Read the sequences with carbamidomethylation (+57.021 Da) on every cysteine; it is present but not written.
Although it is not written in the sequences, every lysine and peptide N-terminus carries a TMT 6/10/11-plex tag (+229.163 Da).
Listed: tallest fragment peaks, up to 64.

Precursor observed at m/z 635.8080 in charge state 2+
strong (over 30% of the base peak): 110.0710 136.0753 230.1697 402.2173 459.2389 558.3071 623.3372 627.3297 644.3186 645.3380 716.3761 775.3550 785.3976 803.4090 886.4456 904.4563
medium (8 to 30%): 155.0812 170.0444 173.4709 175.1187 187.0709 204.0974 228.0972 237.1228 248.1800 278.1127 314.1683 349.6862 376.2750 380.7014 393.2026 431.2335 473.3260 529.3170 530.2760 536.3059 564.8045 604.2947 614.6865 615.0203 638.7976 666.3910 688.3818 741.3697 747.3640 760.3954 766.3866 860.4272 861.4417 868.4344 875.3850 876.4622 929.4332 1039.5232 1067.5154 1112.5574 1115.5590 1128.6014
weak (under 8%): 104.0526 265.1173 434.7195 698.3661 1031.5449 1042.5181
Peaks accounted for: 204.10 (y2), 459.24 (b3), 558.31 (b4), 645.34 (b5), 716.38 (b6), 803.41 (b7), 904.46 (b8), 1067.52 (b9), 187.07 (y2-17), 627.33 (b5-18), 698.37 (b6-18), 785.40 (b7-18), 886.45 (b8-18), 688.38 (a6), 876.46 (a8), 1039.52 (a9), 237.12 (TY-28 internal), 265.12 (TY internal), 278.11 (YN internal), 136.08 (immonium Y), 230.17 (cleaved tag)
Proposed peptide: GGN[Deamidated]VSASTYNA [0.95]
Modified residues: deamidation on N3
Elemental formula: C50[13C]4H84N13[15N]O21
Monoisotopic mass: 1269.6040 Da
Precursor error: -2.0 ppm
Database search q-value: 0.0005
Protein match: 6-phosphogluconate dehydrogenase, decarboxylating (CTHT_0060270, G0SEZ8)
Protein positions: 518-528
Species: Chaetomium thermophilum
Observed mass: 1269.601 Da
Order not fixed by the main ion series: G1-N3, N10-A11

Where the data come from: The sample was sourced from Thermochaetoides thermophila. Conditions of this sample: strain: CGMCC 3.17990; material: mycelium; medium: CCM medium; time: 3 days growth; temperature: 30, 50 and 55 °C mixed in one TMT set; fraction: 4. The enzyme used for digestion was trypsin. Fragmentation: HCD; instrument: Q Exactive Plus.